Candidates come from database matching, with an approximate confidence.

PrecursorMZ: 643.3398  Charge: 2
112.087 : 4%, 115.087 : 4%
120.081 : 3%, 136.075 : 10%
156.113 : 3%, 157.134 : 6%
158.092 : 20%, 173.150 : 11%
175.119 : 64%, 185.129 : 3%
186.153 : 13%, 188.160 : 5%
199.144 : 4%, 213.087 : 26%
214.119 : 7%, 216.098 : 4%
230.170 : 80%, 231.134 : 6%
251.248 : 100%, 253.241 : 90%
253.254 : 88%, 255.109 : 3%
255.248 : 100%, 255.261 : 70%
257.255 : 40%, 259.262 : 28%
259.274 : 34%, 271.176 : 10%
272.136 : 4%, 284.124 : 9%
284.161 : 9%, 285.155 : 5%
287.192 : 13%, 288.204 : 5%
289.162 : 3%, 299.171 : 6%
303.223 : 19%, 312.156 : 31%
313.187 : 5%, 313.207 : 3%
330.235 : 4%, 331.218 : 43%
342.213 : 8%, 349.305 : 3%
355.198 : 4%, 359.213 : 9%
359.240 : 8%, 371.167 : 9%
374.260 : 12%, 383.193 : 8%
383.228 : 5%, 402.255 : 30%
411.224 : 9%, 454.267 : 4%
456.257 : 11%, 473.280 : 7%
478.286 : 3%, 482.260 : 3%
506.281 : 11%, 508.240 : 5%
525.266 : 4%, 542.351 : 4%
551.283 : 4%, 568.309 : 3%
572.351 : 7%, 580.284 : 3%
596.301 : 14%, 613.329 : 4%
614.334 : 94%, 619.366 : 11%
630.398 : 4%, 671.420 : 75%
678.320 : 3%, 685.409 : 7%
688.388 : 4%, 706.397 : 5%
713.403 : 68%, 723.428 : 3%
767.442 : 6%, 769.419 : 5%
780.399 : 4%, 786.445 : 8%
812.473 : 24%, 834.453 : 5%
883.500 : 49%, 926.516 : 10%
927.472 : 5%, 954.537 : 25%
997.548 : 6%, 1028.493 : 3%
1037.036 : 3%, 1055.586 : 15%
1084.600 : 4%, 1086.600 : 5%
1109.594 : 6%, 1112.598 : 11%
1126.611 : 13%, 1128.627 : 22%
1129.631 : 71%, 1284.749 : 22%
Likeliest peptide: [+229.1629]-EFLSQYNR [high]
Theoretical neutral mass: 1284.6665 Da | Precursor mass error: -1.2 ppm | Matched intensity: 16% | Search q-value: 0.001 | Protein's organism: Mytilus galloprovincialis | Precursor neutral mass: 1284.665 Da | Stretches of unproven order: none
What each peak is:
| m/z | ion |
|---|---|
| 112.087 | immonium R-NH3 |
| 120.081 | immonium F |
| 136.075 | immonium Y |
| 158.092 | y1-NH3 |
| 175.119 | y1 |
| 230.170 | whole tag |
| 272.136 | y2-NH3 |
| 289.162 | y2 |
| 331.218 | a1 |
| 359.213 | b1 |
| 478.286 | a2 |
| 506.281 | b2 |
| 580.284 | y4 |
| 619.366 | b3 |
| 688.388 | b4-H2O |
| 706.397 | b4 |
| 780.399 | y6 |
| 834.453 | b5 |
| 927.472 | y7 |
Likely co-fragmented peptide: [+229.1629]-TAPDVVNAIR [z=2] - y2 288.204, y3 359.240, b2 402.255, y4 473.280, y5 572.351, b4 614.334, y6 671.420, b5 713.403, y7 786.445, b6 812.473, y8 883.500, b7 926.516, y9 954.537, b8 997.548

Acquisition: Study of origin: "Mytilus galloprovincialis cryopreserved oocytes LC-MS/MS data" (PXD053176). The sample was taken from Mytilus galloprovincialis. Sample details: material: oocytes; multiplexed conditions: seawater control, DMSO 1.5 M, ethylene glycol 1.5 M, each cryoprotectant with flash freezing or monitored slow freezing; fraction: 4. The proteins were cleaved with trypsin. Mass spectrometer used: LTQ Orbitrap Elite.